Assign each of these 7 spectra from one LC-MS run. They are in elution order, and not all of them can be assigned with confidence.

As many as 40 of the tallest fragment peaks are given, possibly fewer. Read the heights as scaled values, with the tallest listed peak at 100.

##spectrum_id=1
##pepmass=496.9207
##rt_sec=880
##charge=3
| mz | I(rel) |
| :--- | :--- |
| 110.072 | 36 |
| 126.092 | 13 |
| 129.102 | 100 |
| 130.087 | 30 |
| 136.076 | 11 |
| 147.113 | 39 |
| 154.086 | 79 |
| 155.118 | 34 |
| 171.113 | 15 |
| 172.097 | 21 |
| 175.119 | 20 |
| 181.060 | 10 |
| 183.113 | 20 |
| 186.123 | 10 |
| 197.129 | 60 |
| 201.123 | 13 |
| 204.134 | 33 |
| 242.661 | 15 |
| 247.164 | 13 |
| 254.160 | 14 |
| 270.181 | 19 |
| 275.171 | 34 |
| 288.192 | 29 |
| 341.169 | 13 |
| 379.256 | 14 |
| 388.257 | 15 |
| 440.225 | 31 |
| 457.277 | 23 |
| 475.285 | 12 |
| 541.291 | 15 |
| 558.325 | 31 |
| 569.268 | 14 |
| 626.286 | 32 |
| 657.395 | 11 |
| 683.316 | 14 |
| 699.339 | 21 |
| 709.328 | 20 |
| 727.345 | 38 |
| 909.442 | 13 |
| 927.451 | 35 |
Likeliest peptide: unknown

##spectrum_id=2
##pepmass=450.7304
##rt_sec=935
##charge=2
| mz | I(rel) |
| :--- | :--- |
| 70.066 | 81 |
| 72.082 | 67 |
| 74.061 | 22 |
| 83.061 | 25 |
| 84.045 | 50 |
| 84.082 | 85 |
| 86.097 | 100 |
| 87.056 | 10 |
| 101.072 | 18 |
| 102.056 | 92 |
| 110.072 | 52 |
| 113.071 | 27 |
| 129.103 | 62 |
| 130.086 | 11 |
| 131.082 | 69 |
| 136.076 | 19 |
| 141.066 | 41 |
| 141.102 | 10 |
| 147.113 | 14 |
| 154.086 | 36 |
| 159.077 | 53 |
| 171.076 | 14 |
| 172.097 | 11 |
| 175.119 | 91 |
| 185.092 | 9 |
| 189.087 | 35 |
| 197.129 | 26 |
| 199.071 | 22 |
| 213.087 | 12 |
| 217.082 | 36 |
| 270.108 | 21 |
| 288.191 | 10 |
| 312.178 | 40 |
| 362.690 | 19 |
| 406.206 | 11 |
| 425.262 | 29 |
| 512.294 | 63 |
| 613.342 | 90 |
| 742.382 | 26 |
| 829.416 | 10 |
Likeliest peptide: ASETSLHR (prob. 99%)
Annotated peaks: imm(T) 74.06; imm(E-H2O) 84.05; imm(L/I) 86.10; imm(E) 102.06; imm(H) 110.07; a2 131.08; b2-H2O 141.07; b2 159.08; int. TS-H2O 171.08; y1 175.12; int. TS 189.09; int. SE-H2O 199.07; int. SE 217.08; b3-H2O 270.11; y2 312.18; y6-H2O++ 362.69; y7-H2O++ 406.21; y3 425.26; y4 512.29; y5 613.34; y6 742.38; y7 829.42

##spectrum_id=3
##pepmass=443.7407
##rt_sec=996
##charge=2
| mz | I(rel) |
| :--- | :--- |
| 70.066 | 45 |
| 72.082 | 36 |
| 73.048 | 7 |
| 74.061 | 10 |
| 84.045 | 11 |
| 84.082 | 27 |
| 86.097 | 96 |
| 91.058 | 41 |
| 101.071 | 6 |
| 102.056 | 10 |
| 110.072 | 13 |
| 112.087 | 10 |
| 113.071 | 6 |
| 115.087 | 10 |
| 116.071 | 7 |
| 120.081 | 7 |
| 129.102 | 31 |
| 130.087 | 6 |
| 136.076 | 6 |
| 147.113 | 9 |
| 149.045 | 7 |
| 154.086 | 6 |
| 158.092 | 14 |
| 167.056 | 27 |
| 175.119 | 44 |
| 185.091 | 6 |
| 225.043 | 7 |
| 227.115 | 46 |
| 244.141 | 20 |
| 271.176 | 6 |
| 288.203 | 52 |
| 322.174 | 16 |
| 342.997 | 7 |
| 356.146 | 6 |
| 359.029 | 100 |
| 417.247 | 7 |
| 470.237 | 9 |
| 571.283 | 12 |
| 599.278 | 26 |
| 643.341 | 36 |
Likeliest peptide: SRPEELR (prob. 95%)
Annotated peaks: imm(P) 70.07; imm(E-H2O) 84.05; imm(L/I) 86.10; imm(E) 102.06; imm(R-NH3) 112.09; y1-NH3 158.09; y1 175.12; b2-NH3 227.12; b2 244.14; y2-NH3 271.18; y2 288.20; y5++ 322.17; int. PEE 356.15; y3 417.25; b4 470.24; a5 571.28; b5 599.28; y5 643.34

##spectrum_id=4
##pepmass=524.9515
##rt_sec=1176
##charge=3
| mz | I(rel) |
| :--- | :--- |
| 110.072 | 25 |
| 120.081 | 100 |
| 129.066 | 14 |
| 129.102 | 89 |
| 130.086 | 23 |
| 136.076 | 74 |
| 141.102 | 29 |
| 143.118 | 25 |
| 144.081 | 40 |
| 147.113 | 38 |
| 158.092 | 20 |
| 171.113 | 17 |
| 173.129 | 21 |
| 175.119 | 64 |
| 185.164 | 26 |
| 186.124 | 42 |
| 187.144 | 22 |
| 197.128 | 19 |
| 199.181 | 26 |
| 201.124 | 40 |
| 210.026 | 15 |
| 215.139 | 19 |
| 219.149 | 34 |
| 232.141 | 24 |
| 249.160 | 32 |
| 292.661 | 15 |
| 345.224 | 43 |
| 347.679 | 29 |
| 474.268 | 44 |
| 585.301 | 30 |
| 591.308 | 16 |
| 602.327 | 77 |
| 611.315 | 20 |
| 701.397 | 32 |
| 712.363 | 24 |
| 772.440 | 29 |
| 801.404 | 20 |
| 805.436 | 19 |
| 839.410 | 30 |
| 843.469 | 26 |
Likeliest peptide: (cam)-KLDNTTAAVQELGR (prob. 45%) or KLD(cam)NTTAAVQELGR (prob. 15%) or K(cam)LDNTTAAVQELGR (prob. 10%)
Annotated peaks (first sequence): b2-H2O++ 141.10; int. AV-CO 143.12; y1-NH3 158.09; int. AV 171.11; y1 175.12; b1 186.12; y2 232.14; y5-H2O++ 292.66; y3 345.22; y4 474.27; y5-NH3 585.30; y5 602.33; b5-H2O 611.32; y6 701.40; b6-H2O 712.36; y7 772.44; b7 801.40; y8 843.47

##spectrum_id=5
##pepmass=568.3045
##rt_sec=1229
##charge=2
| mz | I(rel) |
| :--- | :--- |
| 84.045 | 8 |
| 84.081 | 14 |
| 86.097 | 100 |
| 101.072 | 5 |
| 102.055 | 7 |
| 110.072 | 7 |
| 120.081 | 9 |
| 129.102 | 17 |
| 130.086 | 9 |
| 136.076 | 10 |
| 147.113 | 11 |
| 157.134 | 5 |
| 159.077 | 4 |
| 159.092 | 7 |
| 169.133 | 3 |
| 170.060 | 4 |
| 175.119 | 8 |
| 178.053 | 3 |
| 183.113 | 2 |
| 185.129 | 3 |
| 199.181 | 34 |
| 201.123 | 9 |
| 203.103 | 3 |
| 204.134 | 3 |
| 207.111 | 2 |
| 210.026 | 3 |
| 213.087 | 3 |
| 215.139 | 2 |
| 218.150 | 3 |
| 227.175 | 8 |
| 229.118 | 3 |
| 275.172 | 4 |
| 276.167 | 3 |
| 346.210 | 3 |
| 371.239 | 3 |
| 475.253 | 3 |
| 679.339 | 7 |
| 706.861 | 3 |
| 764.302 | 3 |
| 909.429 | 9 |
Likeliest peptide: IITEGFE(cam)AAK (prob. 45%)
Annotated peaks: imm(E-H2O) 84.05; imm(K-NH3) 84.08; imm(L/I) 86.10; imm(E) 102.06; imm(F) 120.08; y1-H2O 129.10; y1-NH3 130.09; y1 147.11; a2 199.18; y2-NH3 201.12; int. IT 215.14; y2 218.15; b2 227.18; y4 475.25; y6 679.34; y8 909.43

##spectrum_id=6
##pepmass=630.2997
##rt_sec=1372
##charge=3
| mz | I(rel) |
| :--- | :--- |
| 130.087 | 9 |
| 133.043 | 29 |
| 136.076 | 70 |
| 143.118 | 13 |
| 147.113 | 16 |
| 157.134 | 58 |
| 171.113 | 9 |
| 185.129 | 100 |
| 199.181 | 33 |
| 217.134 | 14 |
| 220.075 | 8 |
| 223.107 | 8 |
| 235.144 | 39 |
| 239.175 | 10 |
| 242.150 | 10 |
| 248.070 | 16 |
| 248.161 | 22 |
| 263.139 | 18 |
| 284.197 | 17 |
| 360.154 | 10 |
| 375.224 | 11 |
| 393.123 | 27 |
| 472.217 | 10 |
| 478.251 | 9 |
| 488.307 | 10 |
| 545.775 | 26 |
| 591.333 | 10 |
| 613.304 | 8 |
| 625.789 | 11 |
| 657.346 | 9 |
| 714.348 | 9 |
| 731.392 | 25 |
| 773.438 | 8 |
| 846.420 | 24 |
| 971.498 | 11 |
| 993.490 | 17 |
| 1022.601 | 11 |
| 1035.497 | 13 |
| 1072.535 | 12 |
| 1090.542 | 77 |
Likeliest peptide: IAVYSC(cam)PFD(cam)GMITETK (prob. 30%)
Annotated peaks: y1-NH3 130.09; imm(C(cam)) 133.04; imm(Y) 136.08; y1 147.11; a2 157.13; b2 185.13; y2 248.16; b3 284.20; y4 478.25; y5 591.33

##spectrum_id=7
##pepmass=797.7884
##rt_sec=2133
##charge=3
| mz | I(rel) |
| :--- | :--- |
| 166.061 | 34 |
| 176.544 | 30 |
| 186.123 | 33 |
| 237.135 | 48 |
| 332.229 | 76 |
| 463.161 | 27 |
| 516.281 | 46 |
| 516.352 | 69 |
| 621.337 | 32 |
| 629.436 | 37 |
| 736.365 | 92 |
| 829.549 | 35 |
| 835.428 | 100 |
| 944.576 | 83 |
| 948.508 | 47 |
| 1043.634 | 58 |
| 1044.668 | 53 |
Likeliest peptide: VHAELADVLTEAVVDSILAIK(cam)K (prob. 55%) or VHAELADVLTEAVVDSILAIKK(cam) (prob. 20%)
Annotated peaks (first sequence): b2 237.14; y2 332.23; b10-H2O++ 516.28; y4 516.35; b6 621.34; y5 629.44; b7 736.37; y7 829.55; b8 835.43; y8 944.58; b9 948.51; y9 1043.63

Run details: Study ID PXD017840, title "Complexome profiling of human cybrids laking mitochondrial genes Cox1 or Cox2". Species of origin: Homo sapiens. Conditions of this sample: run type: fraction series; strain: 143B osteosarcoma-derived cybrid; genotype: lacking mitochondrial MT-CO2 (Cox2); extract: blue-native gel slice, in-gel tryptic digest; fraction: 36. Protein digestion was performed with trypsin. The instrument in this experiment was Q Exactive; ions were fragmented by HCD.